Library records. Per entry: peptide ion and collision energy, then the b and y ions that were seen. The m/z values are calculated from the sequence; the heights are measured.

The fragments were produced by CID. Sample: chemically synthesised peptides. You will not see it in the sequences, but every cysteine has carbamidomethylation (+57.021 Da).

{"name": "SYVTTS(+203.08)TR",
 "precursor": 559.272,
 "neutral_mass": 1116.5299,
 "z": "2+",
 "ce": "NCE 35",
 "mzs": [867.4418, 768.3734, 667.3257, 566.2780, 552.2664, 451.2187, 434.2245, 350.1711, 276.1666, 251.1026, 175.1190],
 "intensities": [64, 100, 29, 23, 5, 21, 25, 70, 19, 76, 1],
 "annotation": ["y6", "y5", "y4", "y3", "b5", "b4", "y6(2+)", "b3", "y2", "b2", "y1"]}

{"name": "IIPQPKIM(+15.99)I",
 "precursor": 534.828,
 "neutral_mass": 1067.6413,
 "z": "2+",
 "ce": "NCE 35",
 "mzs": [842.4804, 617.3691, 478.2859, 469.2806, 421.7439, 227.1754],
 "intensities": [6, 3, 2, 4, 100, 2],
 "annotation": ["y7", "y5", "y8(2+)", "b8(2+)", "y7(2+)", "b2"]}

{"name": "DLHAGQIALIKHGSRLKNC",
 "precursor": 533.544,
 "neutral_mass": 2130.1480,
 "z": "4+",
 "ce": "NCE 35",
 "mzs": [1032.5836, 971.4839, 920.0392, 919.4996, 847.9778, 834.4250, 806.4155, 755.4377, 735.3784, 721.3992, 698.8957, 690.3716, 677.8831, 672.7143, 663.3771, 651.7095, 649.3724, 635.0196, 622.2944, 613.6953, 606.8351, 589.3333, 565.6543, 550.2931, 546.6471, 516.7955, 503.9609, 494.2358, 486.2456, 466.2662, 460.2534, 452.2578, 442.5872, 437.2143, 421.1864, 417.7162, 404.8925, 403.7114, 368.1928, 367.1978, 366.1772, 345.6894, 324.4995, 293.0914, 229.1183, 179.0485],
 "intensities": [4, 6, 4, 6, 2, 4, 10, 14, 14, 2, 45, 4, 14, 4, 35, 27, 4, 63, 16, 8, 41, 100, 39, 24, 4, 8, 8, 6, 43, 14, 4, 2, 16, 10, 2, 6, 6, 6, 4, 4, 14, 4, 4, 4, 4, 8],
 "annotation": ["b10", "y8", "b17(2+)", "b9", "y15(2+)", "y7", "b8", "y13(2+)", "b7", "b14(2+)", "y12(2+)", "y5", "b13(2+)", "y18(3+)", "y11(2+)", "b18(3+)", "b12(2+)", "y17(3+)", "b6", "b17(3+)", "y10(2+)", "y16(3+)", "y15(3+)", "y9(2+)", "y14(3+)", "b10(2+)", "y13(3+)", "b5", "y8(2+)", "y12(3+)", "b9(2+)", "b13(3+)", "y11(3+)", "b4", "y3", "y7(2+)", "y10(3+)", "b8(2+)", "b7(2+)", "y9(3+)", "b3", "y5(2+)", "y8(3+)", "y2", "b2", "y1"]}

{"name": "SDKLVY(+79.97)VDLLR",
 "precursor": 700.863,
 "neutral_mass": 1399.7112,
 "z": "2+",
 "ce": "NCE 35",
 "mzs": [1226.6068, 1198.6595, 1113.5228, 1070.5646, 1000.4387, 957.4805, 885.4117, 858.4121, 786.3433, 657.3469, 615.3824, 613.8071, 599.8334, 557.2650, 543.3137, 535.7859, 516.3140, 500.7230, 444.2453, 443.2095, 401.2871, 331.1612, 288.2030, 272.1605],
 "intensities": [8, 1, 7, 81, 19, 92, 9, 91, 12, 13, 30, 3, 100, 3, 32, 9, 16, 5, 31, 2, 24, 8, 6, 2],
 "annotation": ["b10", "y9", "b9", "y8", "b8", "y7", "b7", "y6", "b6", "y10(2+)", "y5", "b10(2+)", "y9(2+)", "b9(2+)", "b5", "y8(2+)", "y4", "b8(2+)", "b4", "b7(2+)", "y3", "b3", "y2", "b5(2+)"]}

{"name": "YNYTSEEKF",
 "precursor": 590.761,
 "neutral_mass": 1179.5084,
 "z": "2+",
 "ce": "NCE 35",
 "mzs": [1017.4524, 1015.4367, 903.4094, 887.3417, 758.2991, 740.3461, 639.2985, 629.2566, 552.2664, 542.2245, 509.2298, 508.2220, 452.2083, 441.1768, 423.2238, 370.6767, 320.1529, 294.1812, 278.1135, 276.6368, 166.0863],
 "intensities": [12, 35, 100, 31, 9, 73, 64, 5, 17, 25, 18, 32, 8, 23, 25, 2, 2, 25, 61, 2, 2],
 "annotation": ["y8", "b8", "y7", "b7", "b6", "y6", "y5", "b5", "y4", "b4", "y8(2+)", "b8(2+)", "y7(2+)", "b3", "y3", "y6(2+)", "y5(2+)", "y2", "b2", "y4(2+)", "y1"]}

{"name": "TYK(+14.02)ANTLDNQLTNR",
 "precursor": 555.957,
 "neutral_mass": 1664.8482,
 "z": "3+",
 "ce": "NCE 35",
 "mzs": [1035.5105, 921.4677, 860.4221, 806.4407, 782.9075, 746.3755, 745.3951, 701.3759, 693.3566, 689.3541, 638.8303, 631.3522, 630.3206, 592.3090, 582.2882, 537.7805, 518.2589, 503.2936, 487.2567, 478.2660, 461.2375, 430.7147, 407.2289, 403.7240, 390.2096, 373.2012, 347.1819, 316.1797, 289.1619, 265.1183, 175.1190],
 "intensities": [2, 12, 37, 13, 2, 8, 11, 5, 19, 12, 56, 12, 37, 3, 53, 16, 11, 62, 4, 3, 18, 21, 3, 23, 100, 12, 5, 3, 10, 1, 2],
 "annotation": ["b9", "b8", "y7", "b7", "y13(2+)", "b13(2+)", "y6", "y12(2+)", "b6", "b12(2+)", "b11(2+)", "y5", "y11(2+)", "b5", "b10(2+)", "y9(2+)", "b9(2+)", "y4", "y8(2+)", "b4", "b8(2+)", "y7(2+)", "b3", "b7(2+)", "y3", "y6(2+)", "b6(2+)", "y5(2+)", "y2", "b2", "y1"]}

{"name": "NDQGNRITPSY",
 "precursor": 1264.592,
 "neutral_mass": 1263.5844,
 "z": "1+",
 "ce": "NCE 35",
 "mzs": [1150.5487, 1083.5178, 1035.5217, 907.4632, 899.4330, 798.3853, 736.3988, 685.3012],
 "intensities": [2, 4, 100, 2, 2, 1, 2, 4],
 "annotation": ["y10", "b10", "y9", "y8", "b8", "b7", "y6", "b6"]}

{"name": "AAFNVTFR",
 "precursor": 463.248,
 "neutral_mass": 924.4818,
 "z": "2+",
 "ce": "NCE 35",
 "mzs": [783.4148, 751.3774, 636.3464, 604.3090, 522.3035, 503.2613, 427.7296, 423.2350, 404.1928, 392.2110, 322.1874, 290.1499, 175.1190, 143.0815],
 "intensities": [36, 2, 34, 6, 25, 28, 5, 84, 9, 100, 18, 9, 5, 6],
 "annotation": ["y6", "b7", "y5", "b6", "y4", "b5", "y7(2+)", "y3", "b4", "y6(2+)", "y2", "b3", "y1", "b2"]}

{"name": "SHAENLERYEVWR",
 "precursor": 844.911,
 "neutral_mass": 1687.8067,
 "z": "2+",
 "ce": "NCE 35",
 "mzs": [1514.7023, 1464.7230, 1393.6859, 1328.6229, 1264.6433, 1229.5546, 1150.6003, 1100.5120, 1037.5164, 937.4486, 908.4737, 801.3946, 781.3475, 757.8548, 752.3726, 732.8651, 697.3466, 664.8151, 652.3049, 632.8253, 615.2809, 589.3093, 575.8038, 550.7596, 539.2208, 519.2618, 469.2279, 460.2667, 454.7405, 425.1779, 361.1983, 326.6561, 296.1353],
 "intensities": [53, 2, 1, 45, 16, 100, 5, 12, 4, 18, 64, 45, 61, 6, 54, 35, 8, 23, 28, 73, 36, 23, 4, 1, 13, 4, 5, 92, 12, 18, 18, 4, 17],
 "annotation": ["b12", "y11", "y10", "b11", "y9", "b10", "y8", "b9", "y7", "b8", "y6", "y12(2+)", "b7", "b12(2+)", "y5", "y11(2+)", "y10(2+)", "b11(2+)", "b6", "y9(2+)", "b10(2+)", "y4", "y8(2+)", "b9(2+)", "b5", "y7(2+)", "b8(2+)", "y3", "y6(2+)", "b4", "y2", "b6(2+)", "b3"]}

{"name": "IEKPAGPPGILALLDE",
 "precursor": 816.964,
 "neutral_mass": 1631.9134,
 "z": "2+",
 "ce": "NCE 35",
 "mzs": [1390.7941, 1370.8406, 1262.6991, 1257.7566, 1165.6464, 1144.6725, 1094.6093, 1073.6354, 1037.5878, 960.5513, 940.5350, 847.4672, 790.4457, 786.4608, 760.4219, 743.4374, 695.9006, 693.3930, 685.9240, 673.3767, 629.3819, 596.3402, 572.8398, 560.2926, 539.3188, 537.3213, 489.2555, 480.7793, 468.2816, 376.1714, 371.2289, 263.0874, 243.1339],
 "intensities": [9, 11, 75, 55, 1, 46, 20, 43, 32, 31, 6, 6, 4, 3, 6, 100, 21, 5, 26, 14, 22, 20, 9, 11, 12, 3, 13, 2, 2, 14, 8, 9, 2],
 "annotation": ["y14", "b14", "y13", "b13", "y12", "b12", "y11", "b11", "y10", "b10", "y9", "b9", "b8", "y7", "y15(2+)", "b15(2+)", "y14(2+)", "b7", "b14(2+)", "y6", "b13(2+)", "b6", "b12(2+)", "y5", "b5", "b11(2+)", "y4", "b10(2+)", "b4", "y3", "b3", "y2", "b2"]}

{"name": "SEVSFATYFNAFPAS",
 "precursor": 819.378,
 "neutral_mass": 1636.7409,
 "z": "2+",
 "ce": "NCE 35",
 "mzs": [1364.6157, 1322.6052, 1235.5731, 1217.5474, 1146.5103, 1088.5048, 1032.4673, 1017.4677, 916.4199, 885.3989, 753.3566, 722.3356, 621.2878, 606.2882, 550.2507, 492.2453, 421.2082, 403.1823, 316.1503, 274.1397],
 "intensities": [70, 15, 9, 29, 8, 24, 31, 47, 100, 27, 62, 51, 21, 23, 7, 4, 20, 7, 9, 34],
 "annotation": ["b12", "y12", "y11", "b11", "b10", "y10", "b9", "y9", "y8", "b8", "y7", "b7", "b6", "y6", "b5", "y5", "y4", "b4", "b3", "y3"]}

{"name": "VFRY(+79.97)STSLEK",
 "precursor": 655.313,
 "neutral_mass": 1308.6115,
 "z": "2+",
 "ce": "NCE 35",
 "mzs": [1163.5133, 1034.4707, 921.3866, 907.3809, 834.3546, 733.3069, 646.2749, 605.7788, 582.2603, 577.3192, 532.2446, 517.7390, 476.2715, 403.2452, 389.2395, 276.1554],
 "intensities": [22, 5, 4, 2, 6, 2, 100, 3, 5, 2, 3, 3, 5, 2, 4, 4],
 "annotation": ["b9", "b8", "b7", "y7", "b6", "b5", "b4", "y9(2+)", "b9(2+)", "y5", "y8(2+)", "b8(2+)", "y4", "b3", "y3", "y2"]}

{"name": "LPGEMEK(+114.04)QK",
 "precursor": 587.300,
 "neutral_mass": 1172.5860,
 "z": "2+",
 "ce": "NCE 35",
 "mzs": [1060.5092, 1027.4877, 963.4564, 906.4349, 899.4291, 777.3923, 657.2913, 646.3519, 530.7582, 528.2487, 517.3093, 482.2318, 397.2082, 389.1998, 211.1441],
 "intensities": [2, 3, 12, 2, 1, 9, 2, 5, 100, 2, 6, 4, 3, 1, 1],
 "annotation": ["y8", "b8", "y7", "y6", "b7", "y5", "b6", "y4", "y8(2+)", "b5", "y3", "y7(2+)", "b4", "y5(2+)", "b2"]}

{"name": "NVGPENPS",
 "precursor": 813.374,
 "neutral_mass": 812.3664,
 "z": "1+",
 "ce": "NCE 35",
 "mzs": [708.3311, 699.3308, 611.2784, 600.2624, 543.2409, 497.2354, 317.1456],
 "intensities": [10, 11, 52, 100, 24, 14, 2],
 "annotation": ["b7", "y7", "b6", "y6", "y5", "b5", "y3"]}